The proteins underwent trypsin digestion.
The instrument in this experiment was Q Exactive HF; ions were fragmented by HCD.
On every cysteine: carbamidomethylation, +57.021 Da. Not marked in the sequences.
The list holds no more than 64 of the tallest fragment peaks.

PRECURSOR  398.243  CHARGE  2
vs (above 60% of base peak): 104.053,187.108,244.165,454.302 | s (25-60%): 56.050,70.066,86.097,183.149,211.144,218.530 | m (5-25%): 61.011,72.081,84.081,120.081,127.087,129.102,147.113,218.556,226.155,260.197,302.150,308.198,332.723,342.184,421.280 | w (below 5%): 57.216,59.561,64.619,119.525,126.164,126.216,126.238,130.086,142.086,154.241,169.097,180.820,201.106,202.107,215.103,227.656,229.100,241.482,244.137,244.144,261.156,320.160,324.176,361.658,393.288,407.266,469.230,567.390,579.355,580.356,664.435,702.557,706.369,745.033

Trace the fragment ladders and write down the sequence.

Neutral mass 794.471 Da (precursor m/z 398.243, 2+).

y series from the C-terminal end, starting value H2O + H+ (19.018):
y1 147.113: +128.095 = K
y2 244.165: +97.052 = P
y4 454.302: +210.137 = a gap that fits L/I + P (order open)
y5 567.390: +113.088 = L/I
y6 664.435: +97.045 = P
Remainder from the last y ion to MH+: 131.04 = M

The b series goes from the N-terminus, and its starting value is a proton (1.007):
b2 229.100: +228.093 = a gap that fits D + L/I, or E + V, or M + P, or N + N (order open)
b3 342.184: +113.084 = L/I

So far the sequence reads MPL<210.137>PK, with masses in place of the unread parts. L stands for leucine or isoleucine, which have the same mass.

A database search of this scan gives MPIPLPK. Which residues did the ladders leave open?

PL accounts for the 210.137 gap (calc. 210.137).
Calculated mass 794.472 Da; observed 794.471 Da.

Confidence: 98%
Fragment ions:
| m/z | ion |
|---|---|
| 104.05 | imm. M |
| 244.17 | y2 |
| 454.30 | y4 |
| 183.15 | int PI-CO |
| 70.07 | imm. P |
| 211.14 | int PI |
| 86.10 | imm. L/I |
| 147.11 | y1 |
| 342.18 | b3 |
| 129.10 | y1-H2O |
| 84.08 | imm. K-NH3 |
| 308.20 | int PIP |
| 226.16 | y2-H2O |
| 332.72 | y6++ |
| 421.28 | int PIPL |
| 201.11 | a2 |
| 664.44 | y6 |
| 567.39 | y5 |
| 130.09 | y1-NH3 |
| 229.10 | b2 |
| 324.18 | b3-H2O |
| 227.66 | y4++ |